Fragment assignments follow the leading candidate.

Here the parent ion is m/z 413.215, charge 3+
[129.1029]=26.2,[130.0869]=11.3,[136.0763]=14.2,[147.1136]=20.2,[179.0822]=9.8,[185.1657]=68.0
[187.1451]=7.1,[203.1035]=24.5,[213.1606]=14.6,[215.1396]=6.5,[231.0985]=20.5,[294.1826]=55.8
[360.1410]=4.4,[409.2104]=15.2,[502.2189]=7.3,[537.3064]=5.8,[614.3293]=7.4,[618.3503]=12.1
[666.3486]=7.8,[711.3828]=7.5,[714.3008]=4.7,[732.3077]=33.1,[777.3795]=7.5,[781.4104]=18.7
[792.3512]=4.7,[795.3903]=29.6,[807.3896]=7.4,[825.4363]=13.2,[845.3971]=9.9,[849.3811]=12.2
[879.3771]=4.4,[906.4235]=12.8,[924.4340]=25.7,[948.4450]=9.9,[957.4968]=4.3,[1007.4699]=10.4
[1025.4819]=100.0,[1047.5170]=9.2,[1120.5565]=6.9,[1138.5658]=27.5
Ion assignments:
y1 +K 147.1136
y2 +F 294.1826
y3 +N(deam) 409.2104
y4 +K 537.3064
y5 +E 666.3486
y6 +E 795.3903
y7 +E 924.4340
y8 +T 1025.4819
y9 +I 1138.5658
b2 +VI 213.1606
y1-H2O 129.1029
y1-NH3 130.0869
y6-H2O 777.3795
y7-H2O 906.4235
y8-H2O 1007.4699
y9-H2O 1120.5565
a2 185.1657
internal IT-CO 187.1451
internal TE-CO 203.1035
internal IT 215.1396
internal TE 231.0985
internal TEE 360.1410
internal EEKN(deam) 502.2189
First choice: VITEEEKN(deam)FK
Posterior probability: 0.99
Next best: none found
Mods: deamidation on N8; Molecular formula: C55H88N12O20; Theoretical neutral mass: 1236.6238 Da; Source protein: Large ribosomal subunit protein eL13 (RPL13, P26373); Organism: Homo sapiens

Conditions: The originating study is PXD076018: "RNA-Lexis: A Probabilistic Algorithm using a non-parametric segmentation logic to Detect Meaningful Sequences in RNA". The sample derives from Homo sapiens. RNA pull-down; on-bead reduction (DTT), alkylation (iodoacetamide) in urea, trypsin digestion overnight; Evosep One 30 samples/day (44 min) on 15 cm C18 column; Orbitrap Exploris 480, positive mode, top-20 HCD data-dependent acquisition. enzyme=trypsin. Instrument = Orbitrap Exploris 480. Fragment peaks have been charge-reduced to 1+ wherever their charge could be determined.